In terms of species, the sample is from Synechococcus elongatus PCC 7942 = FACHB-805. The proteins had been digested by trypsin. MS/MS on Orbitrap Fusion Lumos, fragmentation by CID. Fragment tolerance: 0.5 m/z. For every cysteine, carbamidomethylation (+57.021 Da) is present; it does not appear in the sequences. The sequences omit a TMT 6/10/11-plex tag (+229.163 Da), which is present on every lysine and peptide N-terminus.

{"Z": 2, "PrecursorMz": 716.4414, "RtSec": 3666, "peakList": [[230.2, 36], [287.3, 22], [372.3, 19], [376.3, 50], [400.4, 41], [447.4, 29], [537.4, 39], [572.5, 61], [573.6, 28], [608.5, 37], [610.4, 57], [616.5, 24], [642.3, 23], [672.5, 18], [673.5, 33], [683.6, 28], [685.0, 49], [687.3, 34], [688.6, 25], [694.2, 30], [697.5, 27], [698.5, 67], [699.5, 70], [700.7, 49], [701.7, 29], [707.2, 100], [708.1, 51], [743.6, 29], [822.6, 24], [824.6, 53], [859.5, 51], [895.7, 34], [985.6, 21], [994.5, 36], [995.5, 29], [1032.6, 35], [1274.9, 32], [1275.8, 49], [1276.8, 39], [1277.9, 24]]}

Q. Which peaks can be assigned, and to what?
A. y1 +K (376.3), y2 +A (447.4), y3 +Y (610.4), y5 +TI (824.6), y6 +A (895.7), y7 +H (1032.6), b1 +G (287.3), b2 +I (400.4), b3 +H (537.4), b4 +A (608.5), b6 +TI (822.6), b7 +Y (985.6), a2 (372.3), precursor-H2O++ (707.2)

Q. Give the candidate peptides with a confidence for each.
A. GIHATIYAK (almost certain)

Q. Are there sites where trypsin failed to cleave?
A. The peptide contains none.

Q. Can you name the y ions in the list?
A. y1, y2, y3, y5, y6 and y7.

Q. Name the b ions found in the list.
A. b1, b2, b3, b4, b6 and b7.

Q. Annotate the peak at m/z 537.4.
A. Assignment for m/z 537.4: b3, i.e. the first 3 residues (GIH), charge 1+.